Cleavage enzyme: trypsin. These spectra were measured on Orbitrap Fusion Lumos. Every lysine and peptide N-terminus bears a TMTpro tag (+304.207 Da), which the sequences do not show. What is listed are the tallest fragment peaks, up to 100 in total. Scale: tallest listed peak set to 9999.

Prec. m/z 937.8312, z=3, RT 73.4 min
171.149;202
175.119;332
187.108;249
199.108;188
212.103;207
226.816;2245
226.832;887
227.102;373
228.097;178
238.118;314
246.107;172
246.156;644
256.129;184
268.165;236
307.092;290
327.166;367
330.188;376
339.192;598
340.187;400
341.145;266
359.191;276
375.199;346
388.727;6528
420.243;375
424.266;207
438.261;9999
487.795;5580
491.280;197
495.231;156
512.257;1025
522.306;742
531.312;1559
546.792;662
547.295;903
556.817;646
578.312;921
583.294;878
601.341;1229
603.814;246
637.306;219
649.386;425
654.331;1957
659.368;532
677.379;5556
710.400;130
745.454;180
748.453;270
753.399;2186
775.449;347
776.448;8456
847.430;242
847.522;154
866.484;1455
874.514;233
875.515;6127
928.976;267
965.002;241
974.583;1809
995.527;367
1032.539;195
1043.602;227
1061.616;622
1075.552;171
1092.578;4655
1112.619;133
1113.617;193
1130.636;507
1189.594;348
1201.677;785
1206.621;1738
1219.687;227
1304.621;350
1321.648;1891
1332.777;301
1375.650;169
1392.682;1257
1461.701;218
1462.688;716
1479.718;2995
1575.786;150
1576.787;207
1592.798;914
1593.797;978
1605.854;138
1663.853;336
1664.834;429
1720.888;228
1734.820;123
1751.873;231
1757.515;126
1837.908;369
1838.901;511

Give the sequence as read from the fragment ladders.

Precursor neutral mass is 2810.472 Da (m/z 937.8312, charge state 3+).

y ladder, starting at 19.018 for water plus a proton, read from the C-terminus:
y1 175.119: +156.101 = R
y2 246.156: +71.037 = A
y3 375.199: +129.043 = E
y4 512.257: +137.058 = H
y5 583.294: +71.037 = A
y6 654.331: +71.037 = A
y7 753.399: +99.068 = V
y8 866.484: +113.085 = L/I
y9 995.527: +129.043 = E
y10 1092.578: +97.051 = P
y11 1206.621: +114.043 = N
y12 1321.648: +115.027 = D
y13 1392.682: +71.034 = A
y14 1479.718: +87.036 = S
y15 1592.798: +113.080 = L/I
y16 1663.853: +71.055 = A
y18 1837.908: +174.055 = a mass that would fit A + C, or S + S
Step from the last y ion to MH+: 973.57 = a stretch of undetermined residues

b series, N-terminal end first, starting from the mass of a proton (1.007):
b1 420.243: +419.236 = D with the terminal +304.21
b2 491.280: +71.037 = A
b3 578.312: +87.032 = S
b4 677.379: +99.067 = V
b5 776.448: +99.069 = V
b6 875.515: +99.067 = V
b7 974.583: +99.068 = V
b8 1061.616: +87.033 = S
b10 1219.687: +158.071 = a mass that would fit A + S, or G + T
b11 1332.777: +113.090 = L/I
b(n) 1605.854: +273.077 = a stretch of undetermined residues

b 1061.616 plus y 1663.853 differs from the neutral mass plus two protons by 87.02 = S

The matched peptide reads DASVVVVSSAISADNPEIVAAHEAR and has a calculated mass of 2810.473 Da. The masses do not tell L from I, so that choice is not read from the ladders.

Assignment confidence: 99%
Labelled peaks: [(175.119, "y1"), (246.156, "y2"), (375.199, "y3"), (512.257, "y4"), (583.294, "y5"), (654.331, "y6"), (753.399, "y7"), (866.484, "y8"), (995.527, "y9"), (1092.578, "y10"), (546.792, "y10++"), (1206.621, "y11"), (603.814, "y11++"), (1321.648, "y12"), (1392.682, "y13"), (1479.718, "y14"), (1592.798, "y15"), (1663.853, "y16"), (1837.908, "y18"), (420.243, "b1"), (491.280, "b2"), (578.312, "b3"), (677.379, "b4"), (776.448, "b5"), (875.515, "b6"), (974.583, "b7"), (1061.616, "b8"), (1219.687, "b10"), (1332.777, "b11"), (1605.854, "b14"), (495.231, "y4-NH3"), (637.306, "y6-NH3"), (1075.552, "y10-NH3"), (1189.594, "y11-NH3"), (1304.621, "y12-NH3"), (1375.650, "y13-NH3"), (1461.701, "y14-H2O"), (1462.688, "y14-NH3"), (1575.786, "y15-NH3"), (659.368, "b4-H2O"), (1043.602, "b8-H2O"), (1130.636, "b9-H2O"), (1201.677, "b10-H2O"), (649.386, "a4"), (748.453, "a5"), (847.522, "a6"), (187.108, "internal SV"), (199.108, "internal PE-CO"), (212.103, "internal NP"), (227.102, "internal PE"), (228.097, "internal SSA-H2O"), (246.107, "internal SSA"), (340.187, "internal PEI"), (341.145, "internal NPE"), (359.191, "internal SSAI"), (547.295, "y10++ isotope"), (1576.787, "y15-NH3 isotope"), (1593.797, "y15 isotope"), (1838.901, "y18 isotope")]